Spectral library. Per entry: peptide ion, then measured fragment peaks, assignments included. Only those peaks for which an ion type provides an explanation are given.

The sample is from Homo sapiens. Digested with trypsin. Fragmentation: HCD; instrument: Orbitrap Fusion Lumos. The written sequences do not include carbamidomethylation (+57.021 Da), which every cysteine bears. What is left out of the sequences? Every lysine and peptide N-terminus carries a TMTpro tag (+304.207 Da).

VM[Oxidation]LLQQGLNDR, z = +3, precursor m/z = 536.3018
175.119	271	y1+
290.146	46	y2+
342.675	52	y6-H2O++
376.288	52	a1+
387.162	79	y3-NH3+
404.189	118	y3+
404.283	662	b1+
406.704	92	y7-H2O++
487.320	154	b2-CH4SO+
517.273	84	y4+
551.319	999	b2+
557.268	40	y5-NH3+
574.294	518	y5+
600.405	157	b3-CH4SO+
636.408	206	a3+
664.403	970	b3+
684.342	75	y6-H2O+
685.326	168	y6-NH3+
702.353	431	y6+
713.488	69	b4-CH4SO+
749.492	39	a4+
777.487	197	b4+
812.400	109	y7-H2O+
813.385	378	y7-NH3+
830.411	595	y7+
943.495	82	y8+
Certainty: high

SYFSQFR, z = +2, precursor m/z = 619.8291
120.081	700	imm F
158.093	309	y1-NH3+
175.119	999	y1+
305.161	502	y2-NH3+
322.188	222	y2+
392.247	314	b1+
555.311	694	b2+
702.379	608	b3+
789.411	484	b4+
847.409	319	y6+
917.469	533	b5+
Certainty: high

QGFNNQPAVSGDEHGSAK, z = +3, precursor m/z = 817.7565
110.071	243	imm H
120.081	103	imm F
305.214	98	whole tag
402.238	327	y5++
433.273	397	b1+
451.320	309	y1+
457.755	113	y6-H2O++
490.295	269	b2+
522.358	250	y2+
596.300	218	y9++
609.389	274	y3+
637.363	359	b3+
666.411	999	y4+
729.879	320	y12++
751.406	321	b4+
803.469	278	y5+
812.083	144	precursor-NH3+++
865.449	400	b5+
932.511	156	y6+
965.513	111	a6+
976.483	141	b6-NH3+
993.508	836	b6+
1104.560	184	y8+
1161.597	180	b8+
1191.592	419	y9+
1260.665	134	b9+
1458.751	250	y12+
1459.754	262	y12+ 13C
Certainty: high